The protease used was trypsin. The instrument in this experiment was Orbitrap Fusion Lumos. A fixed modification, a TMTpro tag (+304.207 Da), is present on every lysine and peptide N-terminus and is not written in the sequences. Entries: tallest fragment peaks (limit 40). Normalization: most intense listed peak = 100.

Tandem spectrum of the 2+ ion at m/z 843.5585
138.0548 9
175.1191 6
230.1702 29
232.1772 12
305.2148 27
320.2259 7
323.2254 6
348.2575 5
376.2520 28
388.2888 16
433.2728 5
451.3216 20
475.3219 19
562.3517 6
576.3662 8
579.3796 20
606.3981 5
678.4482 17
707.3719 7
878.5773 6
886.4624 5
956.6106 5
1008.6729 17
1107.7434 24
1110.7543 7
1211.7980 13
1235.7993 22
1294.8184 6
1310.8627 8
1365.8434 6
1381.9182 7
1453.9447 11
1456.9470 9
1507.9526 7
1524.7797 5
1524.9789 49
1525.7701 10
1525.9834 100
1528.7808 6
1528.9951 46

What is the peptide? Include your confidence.
AVTKVQK
Estimated confidence: secure
Competing matches: none in contention

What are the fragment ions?
451.3216  y(1)
579.3796  y(2)
678.4482  y(3)
1110.7543  y(4)
1211.7980  y(5)
606.3981  y(5)(2+)
1310.8627  y(6)
376.2520  b(1)
475.3219  b(2)
576.3662  b(3)
1008.6729  b(4)
1107.7434  b(5)
1235.7993  b(6)
562.3517  y(2)-17
348.2575  a(1)
305.2148  cleaved tag

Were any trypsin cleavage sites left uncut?
1, C-terminal to K4.

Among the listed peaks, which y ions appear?
y1, y2, y3, y4, y5 and y6.

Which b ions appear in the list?
b1, b2, b3, b4, b5 and b6.

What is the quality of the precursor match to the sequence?
m/z (calc) = 843.5583; error = +0.2 ppm.